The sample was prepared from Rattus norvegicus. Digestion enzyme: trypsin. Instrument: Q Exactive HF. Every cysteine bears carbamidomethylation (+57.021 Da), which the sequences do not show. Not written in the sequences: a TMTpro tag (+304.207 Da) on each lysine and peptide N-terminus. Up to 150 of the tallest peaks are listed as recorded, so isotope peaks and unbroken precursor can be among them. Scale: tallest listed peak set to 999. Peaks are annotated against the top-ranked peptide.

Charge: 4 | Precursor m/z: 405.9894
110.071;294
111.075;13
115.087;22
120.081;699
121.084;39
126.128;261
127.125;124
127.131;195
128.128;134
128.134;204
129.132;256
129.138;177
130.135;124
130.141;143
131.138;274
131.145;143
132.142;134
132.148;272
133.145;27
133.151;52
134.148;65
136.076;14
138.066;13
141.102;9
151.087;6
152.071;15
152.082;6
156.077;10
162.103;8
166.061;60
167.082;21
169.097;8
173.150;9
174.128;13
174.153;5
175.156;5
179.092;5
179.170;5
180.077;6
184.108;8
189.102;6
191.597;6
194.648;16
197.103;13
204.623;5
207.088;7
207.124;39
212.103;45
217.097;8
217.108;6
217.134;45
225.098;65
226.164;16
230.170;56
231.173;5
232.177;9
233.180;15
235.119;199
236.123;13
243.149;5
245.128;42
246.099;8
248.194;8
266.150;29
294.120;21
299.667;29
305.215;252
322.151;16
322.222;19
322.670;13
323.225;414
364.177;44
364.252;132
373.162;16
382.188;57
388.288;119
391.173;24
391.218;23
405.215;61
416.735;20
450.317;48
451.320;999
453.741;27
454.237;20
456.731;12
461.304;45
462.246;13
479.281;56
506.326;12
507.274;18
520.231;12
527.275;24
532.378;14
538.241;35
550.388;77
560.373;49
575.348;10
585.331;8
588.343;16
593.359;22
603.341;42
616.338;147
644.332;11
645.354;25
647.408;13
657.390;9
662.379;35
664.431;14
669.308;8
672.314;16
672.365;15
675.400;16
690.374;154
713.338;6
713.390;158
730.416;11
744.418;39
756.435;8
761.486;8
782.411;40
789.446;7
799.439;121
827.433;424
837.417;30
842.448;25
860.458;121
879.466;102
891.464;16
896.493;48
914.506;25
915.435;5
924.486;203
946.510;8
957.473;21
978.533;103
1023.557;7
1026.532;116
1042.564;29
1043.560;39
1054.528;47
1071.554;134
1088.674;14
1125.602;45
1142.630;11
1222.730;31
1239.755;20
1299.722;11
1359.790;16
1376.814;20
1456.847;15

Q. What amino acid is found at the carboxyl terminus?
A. K = lysine.

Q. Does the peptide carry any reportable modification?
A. No, none.

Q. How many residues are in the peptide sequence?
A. A total of 9 residues.

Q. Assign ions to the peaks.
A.
- y(1) +K, 451.320
- y(1)++, 226.164
- y(2) +V, 550.388
- y(3) +N, 664.431
- y(4) +P, 761.486
- y(8)++, 585.331
- b(5), 860.458
- b(7) +PN, 1071.554
- y(2)-H2O, 532.378
- y(3)-NH3, 647.408
- b(5)-H2O, 842.448
- b(7)-NH3, 1054.528
- b(7)-H2O++, 527.275
- a(7), 1043.560
- internal PHS, 322.151
- Imm-H, 110.071
- Imm-F, 120.081
- cleaved tag, 305.215
- tag reporter, 126.128
- tag reporter, 127.125
- tag reporter, 127.131
- tag reporter, 128.128
- tag reporter, 128.134
- tag reporter, 129.132
- tag reporter, 129.138
- tag reporter, 130.135
- tag reporter, 130.141
- tag reporter, 131.138
- tag reporter, 131.145
- tag reporter, 132.142
- tag reporter, 132.148
- tag reporter, 133.145
- tag reporter, 133.151
- tag reporter, 134.148
- Imm-H isotope, 111.075
- Imm-F isotope, 121.084

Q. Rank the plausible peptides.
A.
#1 FPHSSPNVK (0.95)

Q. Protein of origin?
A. Diacylglycerol kinase beta (Dgkb, P49621), residues 91 to 99 (shared; other genes: 1).

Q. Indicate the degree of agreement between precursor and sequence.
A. The theoretical m/z is 405.9893, which gives an error of +0.3 ppm.

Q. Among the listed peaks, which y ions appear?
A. y1, y2, y3, y4 and y8.

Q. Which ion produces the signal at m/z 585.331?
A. m/z 585.331 corresponds to y(8)++, i.e. the last 8 residues (PHSSPNVK), charge 2+.